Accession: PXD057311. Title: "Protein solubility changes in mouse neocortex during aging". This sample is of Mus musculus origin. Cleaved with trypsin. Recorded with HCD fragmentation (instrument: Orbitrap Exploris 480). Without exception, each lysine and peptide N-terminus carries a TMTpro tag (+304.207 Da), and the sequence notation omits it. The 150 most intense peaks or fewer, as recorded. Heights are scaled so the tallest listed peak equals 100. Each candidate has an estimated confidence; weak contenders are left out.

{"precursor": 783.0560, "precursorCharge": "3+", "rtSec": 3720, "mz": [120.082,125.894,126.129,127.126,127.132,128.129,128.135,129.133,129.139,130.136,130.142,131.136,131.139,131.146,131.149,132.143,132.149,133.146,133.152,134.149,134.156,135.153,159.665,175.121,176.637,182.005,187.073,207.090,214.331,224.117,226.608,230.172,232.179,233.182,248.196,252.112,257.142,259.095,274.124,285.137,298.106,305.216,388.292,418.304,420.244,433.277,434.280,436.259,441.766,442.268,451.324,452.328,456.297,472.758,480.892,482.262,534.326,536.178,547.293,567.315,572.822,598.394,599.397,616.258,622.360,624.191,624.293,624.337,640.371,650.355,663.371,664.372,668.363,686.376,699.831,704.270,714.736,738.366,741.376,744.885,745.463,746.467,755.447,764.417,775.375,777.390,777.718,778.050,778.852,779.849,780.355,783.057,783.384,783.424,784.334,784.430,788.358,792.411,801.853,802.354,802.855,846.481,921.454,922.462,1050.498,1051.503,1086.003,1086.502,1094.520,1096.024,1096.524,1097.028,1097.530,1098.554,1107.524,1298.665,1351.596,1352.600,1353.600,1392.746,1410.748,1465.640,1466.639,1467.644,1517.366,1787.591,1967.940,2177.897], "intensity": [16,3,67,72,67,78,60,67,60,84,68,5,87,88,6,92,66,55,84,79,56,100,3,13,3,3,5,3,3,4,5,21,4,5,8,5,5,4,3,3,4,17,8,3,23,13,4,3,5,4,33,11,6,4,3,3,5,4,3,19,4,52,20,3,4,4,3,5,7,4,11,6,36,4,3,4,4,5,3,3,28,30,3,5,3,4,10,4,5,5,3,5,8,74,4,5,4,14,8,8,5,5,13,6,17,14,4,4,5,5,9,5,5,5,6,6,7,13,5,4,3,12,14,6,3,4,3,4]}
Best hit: QTEEEEGEDNHFFK, probability 0.99
Mods: only the fixed ones | Formula: C90[13C]14H153N21[15N]4O36 | Calculated mass: 2346.1261 Da | Precursor mass error: +8.5 ppm | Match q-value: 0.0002 | Protein match: Histone acetyltransferase KAT6B (Kat6b, Q8BRB7) | Location: 1006-1019
Peak identities:
y1 +K: 451.324
y2 +F: 598.394
y3 +F: 745.463
y4(2+) +H: 441.766
b1 +Q: 433.277
b2 +T: 534.326
b3 +E: 663.371
b4 +E: 792.411
b5 +E: 921.454
b6 +E: 1050.498
b7 +G: 1107.524
b9 +ED: 1351.596
b10 +N: 1465.640
b11(2+) +H: 801.853
y6-18(2+): 547.293
a4: 764.417
precursor(3+): 783.057
F immonium: 120.082
intact tag: 305.216
reporter ion: 126.129
reporter ion: 127.126
reporter ion: 127.132
reporter ion: 128.129
reporter ion: 128.135
reporter ion: 129.133
reporter ion: 129.139
reporter ion: 130.136
reporter ion: 130.142
reporter ion: 131.136
reporter ion: 131.139
reporter ion: 131.146
reporter ion: 131.149
reporter ion: 132.143
reporter ion: 132.149
reporter ion: 133.146
reporter ion: 133.152
reporter ion: 134.149
reporter ion: 134.156
reporter ion: 135.153
b1+i: 434.280
y4(2+)+i: 442.268
y1+i: 452.328
y2+i: 599.397
b3+i: 664.372
precursor(3+)+i: 783.384
b11(2+)+i: 802.354
b11(2+)+2i: 802.855
b5+i: 922.462
b6+i: 1051.503
b10+i: 1466.639
b10+2i: 1467.644